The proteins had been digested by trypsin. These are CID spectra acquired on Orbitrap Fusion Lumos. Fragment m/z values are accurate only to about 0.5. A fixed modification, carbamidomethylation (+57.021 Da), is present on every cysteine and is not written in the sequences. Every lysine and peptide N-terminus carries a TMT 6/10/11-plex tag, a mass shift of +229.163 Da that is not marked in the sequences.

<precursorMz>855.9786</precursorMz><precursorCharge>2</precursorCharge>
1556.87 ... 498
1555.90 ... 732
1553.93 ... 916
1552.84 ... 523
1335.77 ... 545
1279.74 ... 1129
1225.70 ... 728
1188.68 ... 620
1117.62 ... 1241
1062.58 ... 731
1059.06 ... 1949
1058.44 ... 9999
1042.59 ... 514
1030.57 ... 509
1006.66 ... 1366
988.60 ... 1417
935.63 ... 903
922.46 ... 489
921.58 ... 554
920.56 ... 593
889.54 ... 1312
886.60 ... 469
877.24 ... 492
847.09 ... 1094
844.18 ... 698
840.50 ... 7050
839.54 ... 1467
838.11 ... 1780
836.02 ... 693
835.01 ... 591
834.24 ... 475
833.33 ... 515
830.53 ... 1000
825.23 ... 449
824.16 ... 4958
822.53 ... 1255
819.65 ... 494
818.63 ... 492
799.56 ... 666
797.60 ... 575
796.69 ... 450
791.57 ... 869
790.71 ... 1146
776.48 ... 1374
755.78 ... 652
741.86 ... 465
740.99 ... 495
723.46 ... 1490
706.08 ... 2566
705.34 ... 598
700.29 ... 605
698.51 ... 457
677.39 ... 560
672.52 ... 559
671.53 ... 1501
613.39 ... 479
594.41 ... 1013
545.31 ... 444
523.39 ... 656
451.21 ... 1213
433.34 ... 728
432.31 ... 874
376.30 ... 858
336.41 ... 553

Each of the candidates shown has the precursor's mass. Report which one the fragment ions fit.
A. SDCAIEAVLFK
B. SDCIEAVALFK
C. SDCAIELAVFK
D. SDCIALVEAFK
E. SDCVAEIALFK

The answer is D, SDCIALVEAFK. The number of matched b and y ions is 8 for A, 10 for B, 8 for C, 16 for D and 6 for E.

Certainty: firm
Identified fragments:
mz,ion
376.30,y1
523.39,y2
594.41,y3
723.46,y4
822.53,y5
935.63,y6
1006.66,y7
1279.74,y9
432.31,b2
705.34,b4
776.48,b5
889.54,b6
988.60,b7
1117.62,b8
1188.68,b9
1335.77,b10
677.39,a4
847.09,p-18^2